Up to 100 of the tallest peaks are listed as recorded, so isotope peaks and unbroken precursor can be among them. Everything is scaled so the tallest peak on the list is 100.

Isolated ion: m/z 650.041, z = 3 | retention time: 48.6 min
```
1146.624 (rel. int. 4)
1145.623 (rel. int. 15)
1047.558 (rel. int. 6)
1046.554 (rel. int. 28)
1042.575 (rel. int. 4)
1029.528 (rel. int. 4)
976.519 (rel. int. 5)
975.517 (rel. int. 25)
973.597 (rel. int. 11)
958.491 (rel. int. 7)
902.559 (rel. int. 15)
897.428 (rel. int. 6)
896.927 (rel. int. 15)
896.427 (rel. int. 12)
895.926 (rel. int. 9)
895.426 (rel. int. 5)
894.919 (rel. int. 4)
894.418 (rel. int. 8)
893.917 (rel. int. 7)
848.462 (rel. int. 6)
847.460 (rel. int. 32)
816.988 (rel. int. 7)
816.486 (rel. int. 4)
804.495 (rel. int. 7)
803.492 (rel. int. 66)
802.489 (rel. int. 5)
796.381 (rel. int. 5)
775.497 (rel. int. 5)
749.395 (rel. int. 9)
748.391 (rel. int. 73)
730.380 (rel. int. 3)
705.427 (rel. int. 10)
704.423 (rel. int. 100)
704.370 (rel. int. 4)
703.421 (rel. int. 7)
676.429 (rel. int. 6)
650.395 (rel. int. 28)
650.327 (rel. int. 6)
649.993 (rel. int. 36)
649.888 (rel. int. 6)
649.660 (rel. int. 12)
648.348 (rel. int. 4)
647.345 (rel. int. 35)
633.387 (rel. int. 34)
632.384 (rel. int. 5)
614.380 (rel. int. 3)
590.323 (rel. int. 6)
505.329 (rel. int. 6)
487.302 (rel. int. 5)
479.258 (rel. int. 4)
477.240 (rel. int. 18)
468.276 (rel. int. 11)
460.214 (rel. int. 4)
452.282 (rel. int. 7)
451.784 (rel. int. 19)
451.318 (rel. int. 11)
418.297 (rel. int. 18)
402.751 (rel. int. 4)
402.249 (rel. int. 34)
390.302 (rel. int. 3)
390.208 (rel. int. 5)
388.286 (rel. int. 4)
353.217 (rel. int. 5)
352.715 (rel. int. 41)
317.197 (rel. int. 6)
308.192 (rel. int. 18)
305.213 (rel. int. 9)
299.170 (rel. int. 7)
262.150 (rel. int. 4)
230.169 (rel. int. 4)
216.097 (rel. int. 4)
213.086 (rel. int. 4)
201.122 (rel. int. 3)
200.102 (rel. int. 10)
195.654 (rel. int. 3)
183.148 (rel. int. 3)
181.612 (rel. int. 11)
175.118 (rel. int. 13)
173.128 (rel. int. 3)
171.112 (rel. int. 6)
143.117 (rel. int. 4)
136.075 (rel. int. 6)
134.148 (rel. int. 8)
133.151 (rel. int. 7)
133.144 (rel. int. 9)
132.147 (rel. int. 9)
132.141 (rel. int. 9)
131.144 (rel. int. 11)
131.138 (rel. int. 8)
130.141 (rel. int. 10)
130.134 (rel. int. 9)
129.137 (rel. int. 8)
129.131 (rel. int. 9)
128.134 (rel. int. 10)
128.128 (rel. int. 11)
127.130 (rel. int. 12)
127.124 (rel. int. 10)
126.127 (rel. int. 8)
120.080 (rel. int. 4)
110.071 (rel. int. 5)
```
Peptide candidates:
1. (+304.21)-ISQAVVAQVTGISQSR: near certain, 99%
Elemental formula: C77[13C]7H147N23[15N]2O27
Backbone bonds with an ion: 15 of 15
From protein: Homeobox-containing protein 1 (HMBOX1, Q6NT76)
Precursor neutral mass: 1947.101 Da
Order not shown by the fragments: none
Matched peaks: 175.118: y1 +R, 262.150: y2 +S, 390.208: y3 +Q, 477.240: y4 +S, 590.323: y5 +I, 647.345: y6 +G, 748.391: y7 +T, 847.460: y8 +V, 975.517: y9 +Q, 1046.554: y10 +A, 1145.623: y11 +V, 418.297: b1 +(+304.21)-I, 505.329: b2 +S, 633.387: b3 +Q, 704.423: b4 +A, 803.492: b5 +V, 902.559: b6 +V, 973.597: b7 +A, 460.214: y4-NH3, 730.380: y7-H2O, 958.491: y9-NH3, 479.258: y9-H2O^2, 1029.528: y10-NH3, 390.302: a1, 676.429: a4, 775.497: a5, 143.117: AV-CO internal, 171.112: AV internal, 173.128: VT-CO internal, 200.102: QA internal, 201.122: VT internal, 216.097: SQ internal, 299.170: QAV internal, 305.213: cleaved tag, 126.127: reporter, 127.124: reporter, 127.130: reporter, 128.128: reporter, 128.134: reporter, 129.131: reporter, 129.137: reporter, 130.134: reporter, 130.141: reporter, 131.138: reporter, 131.144: reporter, 132.141: reporter, 132.147: reporter, 133.144: reporter, 133.151: reporter, 134.148: reporter, 648.348: y6 M+1, 705.427: b4 M+1, 749.395: y7 M+1, 804.495: b5 M+1, 848.462: y8 M+1, 976.519: y9 M+1, 1047.558: y10 M+1, 1146.624: y11 M+1

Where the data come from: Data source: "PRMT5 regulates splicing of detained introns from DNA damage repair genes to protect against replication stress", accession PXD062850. Sample origin: Homo sapiens. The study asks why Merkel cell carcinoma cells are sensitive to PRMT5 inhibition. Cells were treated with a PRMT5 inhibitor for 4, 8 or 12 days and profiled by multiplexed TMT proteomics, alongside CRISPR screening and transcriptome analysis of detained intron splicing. Sample conditions: material: Merkel cell carcinoma cells. Enzyme used for proteolysis: trypsin. Instrument: Orbitrap Eclipse, HCD.